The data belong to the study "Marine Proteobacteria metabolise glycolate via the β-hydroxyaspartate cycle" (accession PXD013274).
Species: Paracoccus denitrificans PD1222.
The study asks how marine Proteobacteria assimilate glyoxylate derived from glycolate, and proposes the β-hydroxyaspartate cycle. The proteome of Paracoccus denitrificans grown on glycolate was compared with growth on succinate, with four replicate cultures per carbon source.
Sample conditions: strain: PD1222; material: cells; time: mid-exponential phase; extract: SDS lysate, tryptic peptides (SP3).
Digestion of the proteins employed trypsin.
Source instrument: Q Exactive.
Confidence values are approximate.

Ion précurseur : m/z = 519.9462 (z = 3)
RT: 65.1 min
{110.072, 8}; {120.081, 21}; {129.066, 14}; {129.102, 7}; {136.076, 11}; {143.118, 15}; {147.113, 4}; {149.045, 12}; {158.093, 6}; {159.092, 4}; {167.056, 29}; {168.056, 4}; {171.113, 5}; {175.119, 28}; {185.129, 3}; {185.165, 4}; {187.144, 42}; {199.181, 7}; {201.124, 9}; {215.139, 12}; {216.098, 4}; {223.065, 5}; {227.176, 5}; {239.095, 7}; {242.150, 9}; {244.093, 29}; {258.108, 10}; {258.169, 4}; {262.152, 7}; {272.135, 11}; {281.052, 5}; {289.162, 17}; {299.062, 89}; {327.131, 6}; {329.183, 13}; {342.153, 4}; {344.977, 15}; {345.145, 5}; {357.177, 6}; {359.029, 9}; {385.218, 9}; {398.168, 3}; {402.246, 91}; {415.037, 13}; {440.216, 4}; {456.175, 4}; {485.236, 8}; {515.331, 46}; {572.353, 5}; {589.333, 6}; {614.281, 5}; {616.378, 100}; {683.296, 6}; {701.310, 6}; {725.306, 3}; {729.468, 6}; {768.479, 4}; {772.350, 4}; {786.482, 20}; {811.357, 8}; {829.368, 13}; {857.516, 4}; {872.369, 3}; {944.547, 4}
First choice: AGDIQESAGITILNR
How sure: near certain, 99%
Close rivals: none close
Modifications: none | Backbone bonds with an ion: 13 of 14 | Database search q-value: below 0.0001 | Species: Paracoccus denitrificans | Precursor neutral mass: 1556.817 Da | Order not shown by the fragments: A1-G2
Labelled peaks: 129.07 b2, 143.12 internal GI-CO, 158.09 y1-NH3, 171.11 internal GI, 175.12 y1, 187.14 internal IT-CO, 199.18 internal IL-CO, 215.14 internal IT, 216.10 a3, 227.18 internal IL, 242.15 internal IQ, 244.09 b3, 258.11 internal QE, 258.17 y4^2, 272.14 y2-NH3, 289.16 y2, 329.18 a4, 357.18 b4, 385.22 y3-NH3, 402.25 y3, 485.24 b5, 515.33 y4, 614.28 b6, 616.38 y5, 683.30 b7-H2O, 701.31 b7, 729.47 y6, 768.48 y7-H2O, 772.35 b8, 786.48 y7, 811.36 b9-H2O, 829.37 b9, 857.52 y8, 944.55 y9